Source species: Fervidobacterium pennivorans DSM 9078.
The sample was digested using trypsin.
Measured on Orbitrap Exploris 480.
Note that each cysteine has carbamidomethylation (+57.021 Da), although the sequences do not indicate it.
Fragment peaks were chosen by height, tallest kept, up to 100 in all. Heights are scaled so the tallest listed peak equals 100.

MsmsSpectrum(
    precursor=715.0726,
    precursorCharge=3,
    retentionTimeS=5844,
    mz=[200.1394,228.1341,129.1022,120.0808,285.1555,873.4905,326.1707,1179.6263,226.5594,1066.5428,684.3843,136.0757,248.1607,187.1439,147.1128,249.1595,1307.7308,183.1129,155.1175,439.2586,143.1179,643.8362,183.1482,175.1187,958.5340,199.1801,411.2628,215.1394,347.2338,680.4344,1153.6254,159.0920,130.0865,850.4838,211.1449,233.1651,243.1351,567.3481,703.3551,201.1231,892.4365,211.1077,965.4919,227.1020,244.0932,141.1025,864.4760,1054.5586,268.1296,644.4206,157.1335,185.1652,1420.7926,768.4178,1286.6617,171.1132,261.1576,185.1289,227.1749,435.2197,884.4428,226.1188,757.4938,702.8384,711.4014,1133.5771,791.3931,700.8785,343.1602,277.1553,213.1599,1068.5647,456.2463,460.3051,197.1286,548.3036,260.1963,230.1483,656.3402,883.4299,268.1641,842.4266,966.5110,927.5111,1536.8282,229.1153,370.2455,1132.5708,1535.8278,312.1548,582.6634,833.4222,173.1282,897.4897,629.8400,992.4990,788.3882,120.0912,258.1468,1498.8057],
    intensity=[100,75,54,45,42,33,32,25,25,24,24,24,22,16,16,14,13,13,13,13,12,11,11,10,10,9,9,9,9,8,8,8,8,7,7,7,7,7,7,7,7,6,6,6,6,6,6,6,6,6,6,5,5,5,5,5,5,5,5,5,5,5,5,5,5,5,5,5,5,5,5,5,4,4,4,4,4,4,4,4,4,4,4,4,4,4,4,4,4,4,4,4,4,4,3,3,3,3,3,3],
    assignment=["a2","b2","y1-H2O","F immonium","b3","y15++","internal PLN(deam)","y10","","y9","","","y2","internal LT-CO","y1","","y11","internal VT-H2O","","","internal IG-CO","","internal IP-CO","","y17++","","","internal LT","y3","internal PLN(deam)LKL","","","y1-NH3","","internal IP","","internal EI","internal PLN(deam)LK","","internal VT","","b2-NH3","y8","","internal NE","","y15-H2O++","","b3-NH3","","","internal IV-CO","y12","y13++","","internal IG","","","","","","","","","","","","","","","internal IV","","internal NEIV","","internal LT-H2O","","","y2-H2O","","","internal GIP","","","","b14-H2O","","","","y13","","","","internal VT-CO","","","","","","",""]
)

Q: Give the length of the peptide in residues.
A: 19 residues.

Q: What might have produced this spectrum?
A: NIGIPLN(deam)LKLTDFNEIVTK
Confidence: strong

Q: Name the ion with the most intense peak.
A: At m/z 200.1394: a2, corresponding to the first 2 residues (NI), charge 1+, minus CO.

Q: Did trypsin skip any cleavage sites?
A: No cut occurred after K9, so the count is 1.

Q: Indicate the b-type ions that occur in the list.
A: b2 and b3.

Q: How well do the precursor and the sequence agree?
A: Calc. m/z 715.0718, error +1.1 ppm.